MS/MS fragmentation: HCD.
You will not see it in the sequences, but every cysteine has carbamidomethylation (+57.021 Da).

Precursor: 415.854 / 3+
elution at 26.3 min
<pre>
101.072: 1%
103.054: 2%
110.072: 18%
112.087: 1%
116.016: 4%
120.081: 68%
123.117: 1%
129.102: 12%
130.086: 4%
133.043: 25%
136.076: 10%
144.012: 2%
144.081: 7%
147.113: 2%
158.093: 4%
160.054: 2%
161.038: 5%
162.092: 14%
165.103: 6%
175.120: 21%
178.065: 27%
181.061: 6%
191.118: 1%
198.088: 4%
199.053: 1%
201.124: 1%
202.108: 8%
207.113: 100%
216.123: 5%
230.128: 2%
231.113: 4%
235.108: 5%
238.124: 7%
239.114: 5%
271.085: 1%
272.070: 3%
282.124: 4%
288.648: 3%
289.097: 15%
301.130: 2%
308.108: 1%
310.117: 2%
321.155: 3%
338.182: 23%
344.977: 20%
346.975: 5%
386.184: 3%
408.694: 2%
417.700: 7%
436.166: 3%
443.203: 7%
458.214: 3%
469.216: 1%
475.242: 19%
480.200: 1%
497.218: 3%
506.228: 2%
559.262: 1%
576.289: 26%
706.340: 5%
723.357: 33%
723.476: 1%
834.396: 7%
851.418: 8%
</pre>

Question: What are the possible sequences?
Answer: SFCQFTHYR
ID confidence: high
Next best: nothing close

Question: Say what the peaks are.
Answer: 207.113 = a2, 120.081 = immonium F, 723.357 = y5, 576.289 = y4, 133.043 = immonium C(cam), 338.182 = y2, 175.120 = y1, 475.242 = y3, 110.072 = immonium H, 289.097 = internal CQ, 136.076 = immonium Y, 851.418 = y6, 238.124 = y3^2+, 834.396 = y6-NH3, 417.700 = y6-NH3^2+, 239.114 = internal TH, 235.108 = b2, 158.093 = y1-NH3, 458.214 = y3-NH3, 288.648 = y4^2+, 386.184 = internal FTH, 497.218 = y7-H2O^2+, 436.166 = internal FCQ, 321.155 = y2-NH3, 506.228 = y7^2+, 301.130 = internal HY, 308.108 = internal FC, 559.262 = y4-NH3, 101.072 = immonium Q, 112.087 = immonium R-NH3

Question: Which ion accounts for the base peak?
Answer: m/z: 207.113 | Ion: a2 | Description: the first 2 residues (SF), charge 1+, minus CO

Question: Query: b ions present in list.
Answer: b2.

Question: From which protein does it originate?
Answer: Acrosin-binding protein (ACRBP, Q8NEB7), residues 102 to 110.